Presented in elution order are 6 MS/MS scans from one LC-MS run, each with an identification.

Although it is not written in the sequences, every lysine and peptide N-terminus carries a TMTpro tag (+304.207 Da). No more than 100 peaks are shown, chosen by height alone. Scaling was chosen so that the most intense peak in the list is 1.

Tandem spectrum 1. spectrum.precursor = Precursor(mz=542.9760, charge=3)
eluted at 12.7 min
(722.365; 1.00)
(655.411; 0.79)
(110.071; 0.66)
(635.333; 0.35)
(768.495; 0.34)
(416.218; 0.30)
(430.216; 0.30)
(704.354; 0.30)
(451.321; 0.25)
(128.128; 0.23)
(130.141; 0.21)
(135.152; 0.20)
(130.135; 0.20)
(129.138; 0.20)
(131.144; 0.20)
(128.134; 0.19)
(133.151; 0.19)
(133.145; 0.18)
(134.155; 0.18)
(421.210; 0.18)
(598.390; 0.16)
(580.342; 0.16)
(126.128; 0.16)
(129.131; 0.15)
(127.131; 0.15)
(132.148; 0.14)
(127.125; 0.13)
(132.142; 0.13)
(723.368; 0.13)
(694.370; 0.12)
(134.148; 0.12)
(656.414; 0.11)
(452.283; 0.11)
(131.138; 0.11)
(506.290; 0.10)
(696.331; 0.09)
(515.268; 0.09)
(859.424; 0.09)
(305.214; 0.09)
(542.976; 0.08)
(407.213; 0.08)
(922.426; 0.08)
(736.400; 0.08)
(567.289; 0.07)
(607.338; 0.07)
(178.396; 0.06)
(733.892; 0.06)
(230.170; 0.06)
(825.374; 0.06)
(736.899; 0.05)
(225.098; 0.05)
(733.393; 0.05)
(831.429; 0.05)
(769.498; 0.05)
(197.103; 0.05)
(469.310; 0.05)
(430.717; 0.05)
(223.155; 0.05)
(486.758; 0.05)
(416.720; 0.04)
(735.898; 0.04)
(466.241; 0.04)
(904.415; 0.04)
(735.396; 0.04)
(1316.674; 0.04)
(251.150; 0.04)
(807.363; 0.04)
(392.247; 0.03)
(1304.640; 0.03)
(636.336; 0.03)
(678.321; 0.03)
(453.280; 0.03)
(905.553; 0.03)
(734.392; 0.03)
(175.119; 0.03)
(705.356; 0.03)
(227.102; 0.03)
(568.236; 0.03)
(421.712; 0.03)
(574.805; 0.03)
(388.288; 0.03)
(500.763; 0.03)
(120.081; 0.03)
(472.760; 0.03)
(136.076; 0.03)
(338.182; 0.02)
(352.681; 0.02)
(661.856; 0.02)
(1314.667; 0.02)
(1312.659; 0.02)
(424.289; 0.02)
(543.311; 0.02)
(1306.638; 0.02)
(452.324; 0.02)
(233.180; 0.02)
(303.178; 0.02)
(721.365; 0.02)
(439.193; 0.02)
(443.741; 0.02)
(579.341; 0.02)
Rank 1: SNESHLGFK [high]
Modified residues: only the fixed ones | Chemical formula: C60[13C]14H117N15[15N]4O21 | Measured neutral mass: 1625.906 Da | Order not fixed by the main ion series: none
What each peak is: y1 451.321; y2 598.390; y3 655.411; y4 768.495; y5 905.553; y5²⁺ 453.280; b1 392.247; b2 506.290; b3 635.333; b4 722.365; b5 859.424; b5²⁺ 430.216; b6²⁺ 486.758; b7²⁺ 515.268; b4-H2O 704.354; b5-H2O²⁺ 421.210; a3 607.338; a4 694.370; a5 831.429; prec³⁺ 542.976; int. SH-CO 197.103; int. HL-CO 223.155; int. SH 225.098; int. HL 251.150; int. SHL 338.182; immonium H 110.071; immonium F 120.081; tag ion 305.214; tag reporter 126.128; tag reporter 127.125; tag reporter 127.131; tag reporter 128.128; tag reporter 128.134; tag reporter 129.131; tag reporter 129.138; tag reporter 130.135; tag reporter 130.141; tag reporter 131.138; tag reporter 131.144; tag reporter 132.142; tag reporter 132.148; tag reporter 133.145; tag reporter 133.151; tag reporter 134.148; tag reporter 134.155; tag reporter 135.152; b5-H2O²⁺+i 421.712; b5²⁺+i 430.717; y1+i 452.324; prec³⁺+i 543.311; b3+i 636.336; y3+i 656.414; b4-H2O+i 705.356; b4+i 723.368; y4+i 769.498

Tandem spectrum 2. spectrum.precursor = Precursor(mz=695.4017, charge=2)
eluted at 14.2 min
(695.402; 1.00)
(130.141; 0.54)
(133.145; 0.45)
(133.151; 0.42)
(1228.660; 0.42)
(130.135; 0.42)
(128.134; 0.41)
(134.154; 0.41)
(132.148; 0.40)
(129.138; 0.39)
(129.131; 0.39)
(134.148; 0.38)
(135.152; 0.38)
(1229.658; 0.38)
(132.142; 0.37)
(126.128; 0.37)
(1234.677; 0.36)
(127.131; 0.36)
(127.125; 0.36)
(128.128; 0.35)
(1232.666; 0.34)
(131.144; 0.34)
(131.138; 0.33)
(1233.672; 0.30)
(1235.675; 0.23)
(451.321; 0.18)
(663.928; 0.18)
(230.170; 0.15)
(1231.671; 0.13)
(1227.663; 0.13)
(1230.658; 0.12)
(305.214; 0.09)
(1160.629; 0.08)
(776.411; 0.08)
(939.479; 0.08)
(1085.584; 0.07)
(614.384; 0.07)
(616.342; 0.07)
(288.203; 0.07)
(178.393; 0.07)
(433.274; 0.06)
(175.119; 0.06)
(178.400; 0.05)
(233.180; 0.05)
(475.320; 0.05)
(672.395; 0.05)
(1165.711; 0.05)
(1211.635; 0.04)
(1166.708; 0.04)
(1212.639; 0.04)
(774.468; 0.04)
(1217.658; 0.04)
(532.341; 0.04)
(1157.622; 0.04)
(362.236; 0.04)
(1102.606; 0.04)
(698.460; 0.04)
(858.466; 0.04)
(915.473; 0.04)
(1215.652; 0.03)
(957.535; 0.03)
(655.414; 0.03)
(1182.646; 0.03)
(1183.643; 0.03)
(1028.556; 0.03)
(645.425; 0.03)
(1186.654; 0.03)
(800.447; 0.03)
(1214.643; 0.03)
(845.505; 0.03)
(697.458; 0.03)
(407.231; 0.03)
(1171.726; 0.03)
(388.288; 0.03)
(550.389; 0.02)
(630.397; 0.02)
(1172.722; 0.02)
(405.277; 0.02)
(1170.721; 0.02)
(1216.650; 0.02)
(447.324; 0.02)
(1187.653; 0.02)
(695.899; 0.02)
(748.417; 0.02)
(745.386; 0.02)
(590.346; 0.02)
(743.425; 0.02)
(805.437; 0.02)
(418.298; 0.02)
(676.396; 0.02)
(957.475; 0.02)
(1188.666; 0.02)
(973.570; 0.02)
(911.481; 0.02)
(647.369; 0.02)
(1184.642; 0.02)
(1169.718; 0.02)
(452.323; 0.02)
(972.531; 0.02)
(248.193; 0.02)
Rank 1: QVIEAQEIR [fairly high]
Modified residues: only the fixed ones | Chemical formula: C54[13C]7H105N15[15N]2O19 | Measured neutral mass: 1388.789 Da | Order not fixed by the main ion series: none
What each peak is: y1 175.119; y2 288.203; y5 616.342; y6 745.386; y7 858.466; y8 957.535; b1 433.274; b2 532.341; b3 645.425; b4 774.468; b5 845.505; b6 973.570; b7 1102.606; b7-NH3 1085.584; a1 405.277; prec²⁺ 695.402; tag ion 305.214; tag reporter 126.128; tag reporter 127.125; tag reporter 127.131; tag reporter 128.128; tag reporter 128.134; tag reporter 129.131; tag reporter 129.138; tag reporter 130.135; tag reporter 130.141; tag reporter 131.138; tag reporter 131.144; tag reporter 132.142; tag reporter 132.148; tag reporter 133.145; tag reporter 133.151; tag reporter 134.148; tag reporter 134.154; tag reporter 135.152; prec²⁺+i 695.899

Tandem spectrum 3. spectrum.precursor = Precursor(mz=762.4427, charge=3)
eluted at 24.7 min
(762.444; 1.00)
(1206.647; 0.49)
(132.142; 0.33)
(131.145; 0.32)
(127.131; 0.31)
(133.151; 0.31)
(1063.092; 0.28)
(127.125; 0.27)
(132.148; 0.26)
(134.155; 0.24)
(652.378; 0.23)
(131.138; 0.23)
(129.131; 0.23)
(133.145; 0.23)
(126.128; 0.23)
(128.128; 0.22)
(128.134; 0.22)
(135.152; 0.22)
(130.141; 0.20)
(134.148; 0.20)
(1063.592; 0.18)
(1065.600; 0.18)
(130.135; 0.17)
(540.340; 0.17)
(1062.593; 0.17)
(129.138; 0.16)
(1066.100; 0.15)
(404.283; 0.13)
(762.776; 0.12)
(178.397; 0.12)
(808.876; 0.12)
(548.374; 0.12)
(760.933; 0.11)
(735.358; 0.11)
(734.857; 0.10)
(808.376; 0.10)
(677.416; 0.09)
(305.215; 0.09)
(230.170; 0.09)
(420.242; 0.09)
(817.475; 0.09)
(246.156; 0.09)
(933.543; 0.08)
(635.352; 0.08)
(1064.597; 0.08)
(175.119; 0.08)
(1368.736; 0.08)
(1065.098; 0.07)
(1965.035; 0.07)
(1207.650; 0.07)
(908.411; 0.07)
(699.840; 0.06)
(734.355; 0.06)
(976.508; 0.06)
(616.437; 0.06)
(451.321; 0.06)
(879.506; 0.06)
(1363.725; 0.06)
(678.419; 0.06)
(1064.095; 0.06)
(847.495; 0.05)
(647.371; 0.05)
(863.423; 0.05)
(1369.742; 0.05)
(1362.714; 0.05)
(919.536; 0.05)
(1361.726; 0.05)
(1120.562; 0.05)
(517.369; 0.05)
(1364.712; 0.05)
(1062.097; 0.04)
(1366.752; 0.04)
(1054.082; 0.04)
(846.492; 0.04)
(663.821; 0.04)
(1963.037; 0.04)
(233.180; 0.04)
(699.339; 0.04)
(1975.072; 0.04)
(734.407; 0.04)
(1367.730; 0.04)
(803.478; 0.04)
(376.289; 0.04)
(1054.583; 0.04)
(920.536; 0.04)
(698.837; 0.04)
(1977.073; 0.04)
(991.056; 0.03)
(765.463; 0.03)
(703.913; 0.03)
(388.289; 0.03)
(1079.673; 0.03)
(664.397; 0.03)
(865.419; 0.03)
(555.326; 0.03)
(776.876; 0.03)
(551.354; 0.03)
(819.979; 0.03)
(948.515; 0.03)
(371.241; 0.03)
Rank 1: DNLKPTENLPPSPVR [high]
Modified residues: only the fixed ones | Chemical formula: C89[13C]14H171N23[15N]4O30 | Measured neutral mass: 2284.306 Da | Order not fixed by the main ion series: N2-L3, P5-E7, P11-S12, P13-V14
What each peak is: y1 175.119; y3 371.241; y5 555.326; y6 652.378; y7 765.463; y8 879.506; y11 1206.647; y12²⁺ 819.979; y14²⁺ 933.543; b1 420.242; b3 647.371; b4 1079.673; b4²⁺ 540.340; b7²⁺ 703.913; b9²⁺ 817.475; y6-NH3 635.352; prec³⁺ 762.444; tag ion 305.215; tag reporter 126.128; tag reporter 127.125; tag reporter 127.131; tag reporter 128.128; tag reporter 128.134; tag reporter 129.131; tag reporter 129.138; tag reporter 130.135; tag reporter 130.141; tag reporter 131.138; tag reporter 131.145; tag reporter 132.142; tag reporter 132.148; tag reporter 133.145; tag reporter 133.151; tag reporter 134.148; tag reporter 134.155; tag reporter 135.152; prec³⁺+i 762.776; y11+i 1207.650

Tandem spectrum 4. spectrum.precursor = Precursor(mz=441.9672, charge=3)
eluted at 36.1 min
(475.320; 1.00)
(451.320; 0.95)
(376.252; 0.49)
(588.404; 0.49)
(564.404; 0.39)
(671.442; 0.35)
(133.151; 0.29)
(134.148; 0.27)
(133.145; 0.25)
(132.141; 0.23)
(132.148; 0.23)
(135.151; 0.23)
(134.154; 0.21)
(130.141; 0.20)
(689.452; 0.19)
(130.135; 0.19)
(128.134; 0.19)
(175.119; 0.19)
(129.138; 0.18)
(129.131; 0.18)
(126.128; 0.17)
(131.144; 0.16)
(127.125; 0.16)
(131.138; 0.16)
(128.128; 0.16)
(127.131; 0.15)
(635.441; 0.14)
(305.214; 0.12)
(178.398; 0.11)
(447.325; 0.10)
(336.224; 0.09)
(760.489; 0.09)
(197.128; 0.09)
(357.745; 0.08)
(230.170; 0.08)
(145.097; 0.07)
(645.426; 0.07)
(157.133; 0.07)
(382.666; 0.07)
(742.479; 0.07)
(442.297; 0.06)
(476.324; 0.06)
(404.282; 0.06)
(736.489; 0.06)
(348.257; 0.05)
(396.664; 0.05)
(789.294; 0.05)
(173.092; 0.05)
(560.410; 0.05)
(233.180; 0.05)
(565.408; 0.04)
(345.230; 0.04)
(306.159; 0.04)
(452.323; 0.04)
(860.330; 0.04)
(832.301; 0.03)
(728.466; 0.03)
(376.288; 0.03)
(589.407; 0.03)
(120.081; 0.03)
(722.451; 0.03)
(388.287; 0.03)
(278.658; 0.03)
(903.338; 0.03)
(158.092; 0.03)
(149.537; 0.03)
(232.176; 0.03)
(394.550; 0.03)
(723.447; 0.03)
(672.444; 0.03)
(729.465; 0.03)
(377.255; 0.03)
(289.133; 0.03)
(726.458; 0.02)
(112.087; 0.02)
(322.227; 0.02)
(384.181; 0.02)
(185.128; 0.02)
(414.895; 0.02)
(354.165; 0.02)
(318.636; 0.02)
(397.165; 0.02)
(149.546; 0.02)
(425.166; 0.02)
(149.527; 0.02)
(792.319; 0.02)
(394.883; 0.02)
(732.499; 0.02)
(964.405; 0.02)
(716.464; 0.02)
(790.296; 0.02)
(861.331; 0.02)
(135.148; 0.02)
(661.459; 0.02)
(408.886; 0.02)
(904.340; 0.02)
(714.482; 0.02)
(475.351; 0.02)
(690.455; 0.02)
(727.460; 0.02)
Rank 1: AVLTALK [high]
Modified residues: only the fixed ones | Chemical formula: C49[13C]14H112N10[15N]4O15 | Measured neutral mass: 1322.880 Da | Order not fixed by the main ion series: none
What each peak is: y1 451.320; y2 564.404; y3 635.441; y4 736.489; b1 376.252; b2 475.320; b3 588.404; b4 689.452; b5 760.489; b4-H2O 671.442; b5-H2O 742.479; a1 348.257; a2 447.325; a3 560.410; a4 661.459; a5 732.499; int. TA-CO 145.097; int. AL-CO 157.133; int. TA 173.092; int. AL 185.128; tag ion 305.214; tag reporter 126.128; tag reporter 127.125; tag reporter 127.131; tag reporter 128.128; tag reporter 128.134; tag reporter 129.131; tag reporter 129.138; tag reporter 130.135; tag reporter 130.141; tag reporter 131.138; tag reporter 131.144; tag reporter 132.141; tag reporter 132.148; tag reporter 133.145; tag reporter 133.151; tag reporter 134.148; tag reporter 134.154; tag reporter 135.148; tag reporter 135.151; b1+i 377.255; y1+i 452.323; b2+i 476.324; y2+i 565.408; b3+i 589.407; b4-H2O+i 672.444; b4+i 690.455

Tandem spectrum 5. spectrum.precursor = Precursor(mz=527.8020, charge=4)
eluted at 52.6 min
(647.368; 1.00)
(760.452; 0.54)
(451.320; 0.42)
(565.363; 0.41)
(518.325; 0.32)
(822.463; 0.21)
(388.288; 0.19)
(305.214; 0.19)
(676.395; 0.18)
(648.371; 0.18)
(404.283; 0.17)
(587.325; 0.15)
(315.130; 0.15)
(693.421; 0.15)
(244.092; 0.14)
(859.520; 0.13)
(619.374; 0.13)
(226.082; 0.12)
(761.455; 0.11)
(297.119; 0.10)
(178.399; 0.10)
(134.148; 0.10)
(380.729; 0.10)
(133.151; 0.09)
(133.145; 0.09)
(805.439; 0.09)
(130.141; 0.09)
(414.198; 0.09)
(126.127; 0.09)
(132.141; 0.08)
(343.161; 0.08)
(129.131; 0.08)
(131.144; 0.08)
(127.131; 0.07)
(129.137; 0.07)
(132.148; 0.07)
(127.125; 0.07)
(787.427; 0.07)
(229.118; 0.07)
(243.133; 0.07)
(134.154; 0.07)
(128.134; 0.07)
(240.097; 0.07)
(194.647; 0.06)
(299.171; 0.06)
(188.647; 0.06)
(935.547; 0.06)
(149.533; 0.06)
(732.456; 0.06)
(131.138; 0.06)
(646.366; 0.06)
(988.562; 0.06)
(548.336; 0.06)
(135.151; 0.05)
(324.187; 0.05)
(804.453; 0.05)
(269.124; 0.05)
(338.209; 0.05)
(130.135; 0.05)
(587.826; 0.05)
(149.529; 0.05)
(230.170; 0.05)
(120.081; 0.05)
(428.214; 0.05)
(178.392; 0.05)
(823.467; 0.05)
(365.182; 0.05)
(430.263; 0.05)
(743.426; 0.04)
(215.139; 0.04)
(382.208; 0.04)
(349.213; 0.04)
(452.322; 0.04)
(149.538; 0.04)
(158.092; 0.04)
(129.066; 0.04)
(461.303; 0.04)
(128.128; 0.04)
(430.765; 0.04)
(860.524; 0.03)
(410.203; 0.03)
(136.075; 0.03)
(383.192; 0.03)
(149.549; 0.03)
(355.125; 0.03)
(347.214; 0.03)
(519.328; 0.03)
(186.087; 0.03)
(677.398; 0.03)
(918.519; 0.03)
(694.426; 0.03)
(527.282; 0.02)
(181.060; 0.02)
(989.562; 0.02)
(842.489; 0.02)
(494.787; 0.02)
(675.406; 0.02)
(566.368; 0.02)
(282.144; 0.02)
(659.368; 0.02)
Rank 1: VNELVENALEQNK [high]
Modified residues: only the fixed ones | Chemical formula: C79[13C]14H156N20[15N]4O30 | Measured neutral mass: 2107.179 Da | Order not fixed by the main ion series: N7-A8
What each peak is: y1 451.320; y2 565.363; y3 693.421; y3²⁺ 347.214; y4 822.463; y5 935.547; b1 404.283; b2 518.325; b3 647.368; b4 760.452; b5 859.520; b6 988.562; y2-NH3 548.336; y3-H2O 675.406; y3-NH3 676.395; y4-H2O 804.453; y4-NH3 805.439; y5-NH3 918.519; y6-H2O²⁺ 494.787; y11-NH3²⁺ 787.427; b4-NH3 743.426; b5-NH3 842.489; a3 619.374; a4 732.456; int. NA-CO 158.092; int. NA 186.087; int. EL-CO 215.139; int. NE-H2O 226.082; int. VE 229.118; int. EL 243.133; int. NE 244.092; int. ENA-H2O 297.119; int. NAL 299.171; int. ENA 315.130; int. VEN 343.161; int. VENA 414.198; int. ENAL 428.214; tag ion 305.214; tag reporter 126.127; tag reporter 127.125; tag reporter 127.131; tag reporter 128.128; tag reporter 128.134; tag reporter 129.131; tag reporter 129.137; tag reporter 130.135; tag reporter 130.141; tag reporter 131.138; tag reporter 131.144; tag reporter 132.141; tag reporter 132.148; tag reporter 133.145; tag reporter 133.151; tag reporter 134.148; tag reporter 134.154; tag reporter 135.151; y1+i 452.322; b2+i 519.328; y2+i 566.368; b3+i 648.371; y3-NH3+i 677.398; y3+i 694.426; b4+i 761.455; y4+i 823.467; b5+i 860.524; b6+i 989.562

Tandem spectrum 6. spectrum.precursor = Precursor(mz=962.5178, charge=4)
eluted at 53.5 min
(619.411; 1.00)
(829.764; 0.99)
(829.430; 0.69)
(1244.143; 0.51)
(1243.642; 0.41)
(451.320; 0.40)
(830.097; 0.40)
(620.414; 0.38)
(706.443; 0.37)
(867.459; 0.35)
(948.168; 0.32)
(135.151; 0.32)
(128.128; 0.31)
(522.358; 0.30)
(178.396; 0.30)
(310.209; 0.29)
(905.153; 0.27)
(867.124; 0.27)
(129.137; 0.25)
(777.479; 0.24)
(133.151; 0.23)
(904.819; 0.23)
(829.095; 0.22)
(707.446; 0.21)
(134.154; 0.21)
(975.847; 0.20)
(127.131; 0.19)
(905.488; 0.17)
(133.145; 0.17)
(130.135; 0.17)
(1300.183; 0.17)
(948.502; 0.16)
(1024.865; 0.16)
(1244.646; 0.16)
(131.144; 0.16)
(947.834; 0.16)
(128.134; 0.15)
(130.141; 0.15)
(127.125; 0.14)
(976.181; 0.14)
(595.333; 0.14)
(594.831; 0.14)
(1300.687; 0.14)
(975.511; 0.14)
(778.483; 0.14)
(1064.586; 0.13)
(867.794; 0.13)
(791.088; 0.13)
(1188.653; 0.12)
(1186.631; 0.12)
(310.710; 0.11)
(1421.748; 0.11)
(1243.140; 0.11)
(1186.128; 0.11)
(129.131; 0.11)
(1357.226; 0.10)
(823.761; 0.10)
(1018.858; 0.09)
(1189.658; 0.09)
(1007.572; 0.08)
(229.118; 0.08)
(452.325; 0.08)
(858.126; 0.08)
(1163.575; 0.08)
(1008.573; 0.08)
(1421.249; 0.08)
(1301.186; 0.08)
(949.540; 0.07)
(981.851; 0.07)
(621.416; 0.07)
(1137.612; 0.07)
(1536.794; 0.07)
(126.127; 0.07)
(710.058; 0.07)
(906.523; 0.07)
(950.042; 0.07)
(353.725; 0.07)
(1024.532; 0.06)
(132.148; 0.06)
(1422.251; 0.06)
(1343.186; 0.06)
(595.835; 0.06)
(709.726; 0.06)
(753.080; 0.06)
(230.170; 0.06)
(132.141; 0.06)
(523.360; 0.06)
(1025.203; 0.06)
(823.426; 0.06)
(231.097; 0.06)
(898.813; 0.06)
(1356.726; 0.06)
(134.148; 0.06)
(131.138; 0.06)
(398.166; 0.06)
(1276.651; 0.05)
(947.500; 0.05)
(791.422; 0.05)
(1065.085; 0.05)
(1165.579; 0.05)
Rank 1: REAEILGDEFKTEQDDILETEASPAK [high]
Modified residues: only the fixed ones | Chemical formula: C149[13C]21H275N35[15N]6O58 | Measured neutral mass: 3846.042 Da | Order not fixed by the main ion series: R1-D8, E9-E13, Q14-D16, I17-E19
What each peak is: y1 451.320; y2 522.358; y3 619.411; y3²⁺ 310.209; y4 706.443; y4²⁺ 353.725; y5 777.479; y6 906.523; y7 1007.572; b8 1188.653; b8²⁺ 594.831; b13³⁺ 709.726; b16²⁺ 1243.140; b16³⁺ 829.095; b19³⁺ 947.500; int. DI 229.118; int. TE 231.097; tag reporter 126.127; tag reporter 127.125; tag reporter 127.131; tag reporter 128.128; tag reporter 128.134; tag reporter 129.131; tag reporter 129.137; tag reporter 130.135; tag reporter 130.141; tag reporter 131.138; tag reporter 131.144; tag reporter 132.141; tag reporter 132.148; tag reporter 133.145; tag reporter 133.151; tag reporter 134.148; tag reporter 134.154; tag reporter 135.151; y3²⁺+i 310.710; y1+i 452.325; y2+i 523.360; b8²⁺+i 595.333; b8²⁺+2i 595.835; y3+i 620.414; y3+2i 621.416; y4+i 707.446; b13³⁺+i 710.058; y5+i 778.483; b19³⁺+i 947.834; b19³⁺+2i 948.168; b19³⁺+3i 948.502; y7+i 1008.573; b8+i 1189.658

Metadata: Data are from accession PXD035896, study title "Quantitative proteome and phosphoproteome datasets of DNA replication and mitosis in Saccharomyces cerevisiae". Species sampled: Saccharomyces cerevisiae. Sample details: strain: W303; material: cells; genotype: wild type; medium: YEPD (yeast extract, peptone, glucose); method: TMT isobaric labelling. Digestion was done with trypsin. Precursors were fragmented using HCD.